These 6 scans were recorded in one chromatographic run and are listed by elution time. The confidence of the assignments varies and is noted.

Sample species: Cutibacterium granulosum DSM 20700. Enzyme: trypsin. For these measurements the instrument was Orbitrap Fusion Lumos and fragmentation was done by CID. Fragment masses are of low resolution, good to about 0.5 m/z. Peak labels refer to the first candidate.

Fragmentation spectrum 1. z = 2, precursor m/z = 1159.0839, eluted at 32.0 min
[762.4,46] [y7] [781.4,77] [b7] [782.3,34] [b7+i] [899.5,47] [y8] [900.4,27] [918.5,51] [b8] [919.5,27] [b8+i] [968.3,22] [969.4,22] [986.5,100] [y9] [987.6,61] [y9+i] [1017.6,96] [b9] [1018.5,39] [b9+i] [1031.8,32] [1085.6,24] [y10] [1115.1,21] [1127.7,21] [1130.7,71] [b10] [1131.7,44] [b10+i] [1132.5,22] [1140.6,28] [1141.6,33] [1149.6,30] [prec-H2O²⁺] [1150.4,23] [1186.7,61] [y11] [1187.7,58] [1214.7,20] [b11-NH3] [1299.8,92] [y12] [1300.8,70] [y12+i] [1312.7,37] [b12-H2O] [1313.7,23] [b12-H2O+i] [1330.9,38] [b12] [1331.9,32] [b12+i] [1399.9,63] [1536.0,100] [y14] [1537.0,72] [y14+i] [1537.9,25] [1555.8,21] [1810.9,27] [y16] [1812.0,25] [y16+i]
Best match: AAIHLC(+57.02)DHVITVSHSSANDIR via the M+1 peak [99%]
Elemental formula: C97H158N32O32S; Calculated mass: 2315.1441 Da; Cleavages seen: 9 of 20; Species: Cutibacterium granulosum

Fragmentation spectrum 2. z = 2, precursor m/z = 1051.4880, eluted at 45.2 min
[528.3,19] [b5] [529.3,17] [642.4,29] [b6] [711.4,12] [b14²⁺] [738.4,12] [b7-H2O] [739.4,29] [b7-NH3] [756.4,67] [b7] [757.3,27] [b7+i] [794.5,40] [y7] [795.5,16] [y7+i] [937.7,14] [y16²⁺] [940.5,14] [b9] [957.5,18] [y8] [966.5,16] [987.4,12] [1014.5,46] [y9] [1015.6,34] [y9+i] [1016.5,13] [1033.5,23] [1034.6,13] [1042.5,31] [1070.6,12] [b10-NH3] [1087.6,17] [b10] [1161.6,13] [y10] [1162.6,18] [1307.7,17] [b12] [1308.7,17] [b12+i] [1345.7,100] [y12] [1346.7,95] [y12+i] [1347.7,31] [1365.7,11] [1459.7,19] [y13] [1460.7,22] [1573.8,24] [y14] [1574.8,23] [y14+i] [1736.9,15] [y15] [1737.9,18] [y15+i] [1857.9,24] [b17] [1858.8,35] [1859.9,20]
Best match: IGGHYNNPSFGYGGYC(+57.02)LPK via the M+1 peak [98%]
Elemental formula: C96H133N25O27S; Calculated mass: 2099.9523 Da; Cleavages seen: 11 of 18

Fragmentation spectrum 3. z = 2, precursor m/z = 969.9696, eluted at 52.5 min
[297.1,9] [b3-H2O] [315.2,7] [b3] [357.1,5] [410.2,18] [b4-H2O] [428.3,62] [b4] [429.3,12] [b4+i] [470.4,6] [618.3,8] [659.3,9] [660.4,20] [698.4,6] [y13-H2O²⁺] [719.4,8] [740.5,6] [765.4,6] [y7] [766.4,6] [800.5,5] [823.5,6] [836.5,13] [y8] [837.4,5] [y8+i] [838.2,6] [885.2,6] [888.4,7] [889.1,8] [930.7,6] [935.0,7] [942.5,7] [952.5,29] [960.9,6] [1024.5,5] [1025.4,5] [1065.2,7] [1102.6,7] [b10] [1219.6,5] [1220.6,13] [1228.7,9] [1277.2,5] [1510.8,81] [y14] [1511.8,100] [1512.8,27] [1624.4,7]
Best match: ADKIPADYEVAGEMGLMK via the M+1 peak [85%]
Elemental formula: C84H136N20O28S2; Calculated mass: 1936.9274 Da; Cleavages seen: 4 of 17

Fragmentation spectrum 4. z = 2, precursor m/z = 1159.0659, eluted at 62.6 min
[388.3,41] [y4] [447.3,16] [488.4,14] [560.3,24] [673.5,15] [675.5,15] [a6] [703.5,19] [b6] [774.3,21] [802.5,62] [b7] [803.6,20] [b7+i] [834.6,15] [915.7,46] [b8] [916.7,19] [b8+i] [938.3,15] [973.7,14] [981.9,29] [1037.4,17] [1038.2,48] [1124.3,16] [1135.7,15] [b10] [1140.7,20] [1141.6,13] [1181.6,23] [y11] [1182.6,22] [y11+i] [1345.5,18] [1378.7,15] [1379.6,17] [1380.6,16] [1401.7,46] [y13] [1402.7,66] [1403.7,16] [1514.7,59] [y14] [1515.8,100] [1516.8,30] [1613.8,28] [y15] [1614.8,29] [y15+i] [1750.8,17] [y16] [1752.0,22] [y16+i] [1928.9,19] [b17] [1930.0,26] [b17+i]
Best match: LELPIHVIGYGC(+57.02)MAENMPSGK via the M+1 peak [85%] or LELPIHVIGYGC(+57.02)MAEN(+0.98)MPSGK [5%]
Deamidation and a 13C precursor both add about 1 Da.
Elemental formula: C101H162N26O30S3; Calculated mass: 2315.1112 Da; Cleavages seen: 6 of 20

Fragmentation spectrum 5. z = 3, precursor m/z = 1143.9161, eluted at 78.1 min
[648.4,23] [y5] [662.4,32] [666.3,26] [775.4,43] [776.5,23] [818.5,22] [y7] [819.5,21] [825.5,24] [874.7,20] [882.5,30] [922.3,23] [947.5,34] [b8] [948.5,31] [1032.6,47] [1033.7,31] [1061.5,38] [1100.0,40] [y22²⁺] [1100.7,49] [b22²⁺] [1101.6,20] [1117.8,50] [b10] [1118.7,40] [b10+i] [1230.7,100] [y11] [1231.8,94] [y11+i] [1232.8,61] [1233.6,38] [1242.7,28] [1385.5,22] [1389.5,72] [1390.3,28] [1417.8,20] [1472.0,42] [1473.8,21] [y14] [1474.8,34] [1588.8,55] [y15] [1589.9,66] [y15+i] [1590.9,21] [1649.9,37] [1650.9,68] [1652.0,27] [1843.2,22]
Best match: KDEISFNLGIDPIGSAAIN(+0.98)GGEPDLSGLSEWVK [65%] or KDEISFNLGIDPIGSAAINGGEPDLSGLSEWVK via the M+1 peak [20%]
Deamidation and a 13C precursor both add about 1 Da.

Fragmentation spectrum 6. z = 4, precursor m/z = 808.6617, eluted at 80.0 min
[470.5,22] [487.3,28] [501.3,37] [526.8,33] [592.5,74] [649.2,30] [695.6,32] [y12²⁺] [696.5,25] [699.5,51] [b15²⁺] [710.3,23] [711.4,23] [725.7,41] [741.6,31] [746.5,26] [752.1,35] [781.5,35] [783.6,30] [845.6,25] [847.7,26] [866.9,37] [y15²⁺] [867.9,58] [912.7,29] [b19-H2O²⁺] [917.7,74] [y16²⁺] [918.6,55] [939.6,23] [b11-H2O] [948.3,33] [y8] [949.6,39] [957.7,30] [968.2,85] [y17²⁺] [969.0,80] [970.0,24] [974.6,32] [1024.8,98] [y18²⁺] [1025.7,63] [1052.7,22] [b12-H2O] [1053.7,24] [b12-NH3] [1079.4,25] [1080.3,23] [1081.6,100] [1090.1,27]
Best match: SALANAASIASLLLTTETLVVDKPDDEDDDK via the M+1 peak [90%]
Elemental formula: C137H228N34O55; Calculated mass: 3229.6089 Da; Cleavages seen: 6 of 30; Species: Cutibacterium granulosum